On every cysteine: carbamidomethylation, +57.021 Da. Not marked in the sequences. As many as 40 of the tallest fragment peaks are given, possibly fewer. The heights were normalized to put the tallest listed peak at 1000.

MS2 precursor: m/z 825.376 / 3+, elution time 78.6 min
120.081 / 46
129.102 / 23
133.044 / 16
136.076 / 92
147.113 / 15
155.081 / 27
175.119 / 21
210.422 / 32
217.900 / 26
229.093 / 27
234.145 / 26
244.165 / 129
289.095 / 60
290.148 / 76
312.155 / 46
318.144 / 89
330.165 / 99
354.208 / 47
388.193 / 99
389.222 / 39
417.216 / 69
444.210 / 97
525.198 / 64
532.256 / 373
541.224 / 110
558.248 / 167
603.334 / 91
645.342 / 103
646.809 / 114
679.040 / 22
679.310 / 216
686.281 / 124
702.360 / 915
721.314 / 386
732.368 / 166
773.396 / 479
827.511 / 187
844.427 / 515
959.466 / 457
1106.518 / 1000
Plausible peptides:
1. [+27.9949]-TSLNNYCAPGYVFDAAGICQPK 85%
2. other 15%
Molecular formula: C108H160N28O35S2; Monoisotopic mass: 2473.1042 Da; Share of listed intensity explained: 83%; Bond coverage: 13 of 21; Observed mass: 2473.106 Da
Fragment assignments:
120.081 / 46 [F immonium]
129.102 / 23 [y1-H2O]
133.044 / 16 [C(cam) immonium]
136.076 / 92 [Y immonium]
147.113 / 15 [y1]
155.081 / 27 [int(PG)]
175.119 / 21 [?]
210.422 / 32 [?]
217.900 / 26 [?]
229.093 / 27 [int(NN)]
234.145 / 26 [?]
244.165 / 129 [y2]
289.095 / 60 [int(CQ)]
290.148 / 76 [?]
312.155 / 46 [b3-H2O]
318.144 / 89 [int(PGY)]
330.165 / 99 [b3]
354.208 / 47 [?]
388.193 / 99 [?]
389.222 / 39 [?]
417.216 / 69 [int(PGYV)]
444.210 / 97 [b4]
525.198 / 64 [?]
532.256 / 373 [y4]
541.224 / 110 [b5-NH3]
558.248 / 167 [b5]
603.334 / 91 [?]
645.342 / 103 [y5]
646.809 / 114 [?]
679.040 / 22 [?]
679.310 / 216 [int(PGYVFD)]
686.281 / 124 [?]
702.360 / 915 [y6]
721.314 / 386 [b6]
732.368 / 166 [?]
773.396 / 479 [y7]
827.511 / 187 [?]
844.427 / 515 [y8]
959.466 / 457 [y9]
1106.518 / 1000 [y10]

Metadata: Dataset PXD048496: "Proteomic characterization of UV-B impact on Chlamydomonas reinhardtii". The specimen is from Chlamydomonas reinhardtii. Sample details: material: cells, membrane-enriched pellet; treatment: UV-B; time: 16 h; medium: High Salt Medium. The protease here was trypsin. Instrument: Q Exactive HF.